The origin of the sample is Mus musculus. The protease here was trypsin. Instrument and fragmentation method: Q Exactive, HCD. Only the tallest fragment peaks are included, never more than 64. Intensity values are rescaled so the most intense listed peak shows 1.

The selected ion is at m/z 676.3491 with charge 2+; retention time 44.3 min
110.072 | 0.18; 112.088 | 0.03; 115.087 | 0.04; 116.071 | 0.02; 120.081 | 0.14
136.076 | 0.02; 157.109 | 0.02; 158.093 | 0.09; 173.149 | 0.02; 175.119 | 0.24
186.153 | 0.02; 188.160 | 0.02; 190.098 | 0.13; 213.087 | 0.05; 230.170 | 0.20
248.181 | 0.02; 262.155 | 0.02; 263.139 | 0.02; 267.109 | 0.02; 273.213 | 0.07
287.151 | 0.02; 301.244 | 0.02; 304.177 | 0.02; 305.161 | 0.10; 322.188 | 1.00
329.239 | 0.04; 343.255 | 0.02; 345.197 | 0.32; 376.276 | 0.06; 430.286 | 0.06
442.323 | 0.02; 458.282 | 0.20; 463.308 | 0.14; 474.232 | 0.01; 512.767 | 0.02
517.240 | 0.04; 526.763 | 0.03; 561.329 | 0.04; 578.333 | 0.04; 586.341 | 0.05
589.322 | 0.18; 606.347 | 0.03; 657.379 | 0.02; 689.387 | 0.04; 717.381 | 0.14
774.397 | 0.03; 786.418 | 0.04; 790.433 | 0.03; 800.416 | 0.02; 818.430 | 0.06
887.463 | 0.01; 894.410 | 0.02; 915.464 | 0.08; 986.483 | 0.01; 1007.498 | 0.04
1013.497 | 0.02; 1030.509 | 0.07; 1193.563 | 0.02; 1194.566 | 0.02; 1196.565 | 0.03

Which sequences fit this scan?
[+229.1629]-DLMQTPN[+0.9840]FR
Estimated confidence: 99%
Other possibilities: none close

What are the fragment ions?
175.119 y1 | 322.188 y2 | 894.410 y7 | 1007.498 y8 | 345.197 b1 | 458.282 b2 | 589.322 b3 | 717.381 b4 | 818.430 b5 | 1030.509 b7 | 157.109 y1-H2O | 158.093 y1-NH3 | 304.177 y2-H2O | 305.161 y2-NH3 | 517.240 y4-NH3 | 800.416 b5-H2O | 430.286 a2 | 561.329 a3 | 689.387 a4 | 790.433 a5 | 213.087 internal PN[+0.9840] | 112.088 imm R-NH3 | 120.081 imm F | 230.170 whole tag